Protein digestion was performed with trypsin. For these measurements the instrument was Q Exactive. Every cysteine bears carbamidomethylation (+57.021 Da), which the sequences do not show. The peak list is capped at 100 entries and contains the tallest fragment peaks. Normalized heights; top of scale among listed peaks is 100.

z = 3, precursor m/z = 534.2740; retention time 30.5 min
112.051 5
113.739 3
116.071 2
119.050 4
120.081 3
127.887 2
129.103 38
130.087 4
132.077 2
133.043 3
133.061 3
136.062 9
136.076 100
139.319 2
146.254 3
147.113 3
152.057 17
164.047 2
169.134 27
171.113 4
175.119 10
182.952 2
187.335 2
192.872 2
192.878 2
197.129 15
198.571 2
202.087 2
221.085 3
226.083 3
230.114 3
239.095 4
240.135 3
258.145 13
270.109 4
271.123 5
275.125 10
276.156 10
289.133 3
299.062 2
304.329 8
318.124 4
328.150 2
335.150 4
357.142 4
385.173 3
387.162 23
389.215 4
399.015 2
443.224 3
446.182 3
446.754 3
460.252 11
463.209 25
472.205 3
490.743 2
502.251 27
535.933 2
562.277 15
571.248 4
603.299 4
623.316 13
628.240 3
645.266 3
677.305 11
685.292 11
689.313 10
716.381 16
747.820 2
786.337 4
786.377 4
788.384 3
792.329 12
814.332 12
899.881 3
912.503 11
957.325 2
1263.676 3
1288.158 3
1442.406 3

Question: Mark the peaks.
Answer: y1 +K (147.11); y2 +E (276.16); y4 +PE (502.25); y5 +T (603.30); y6 +L (716.38); y8 +PV (912.50); b2 +HH (275.13); b6 (689.31); b8++ +PV (443.22); y1-H2O (129.10); y1-NH3 (130.09); y2-H2O (258.15); b3-H2O (385.17); b4-H2O (472.21)

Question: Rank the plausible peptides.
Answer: HHQSQAPVLTPEEK
Certainty: secure
Next best: none found
Likely co-fragmented peptide: RDDPSNEYYANQK/3 at m/z 533.91, with b3 (387.16); y3 (389.22); y4 (460.25); b5 (571.25); y5 (623.32); b6 (685.29); y6 (786.38); b7 (814.33)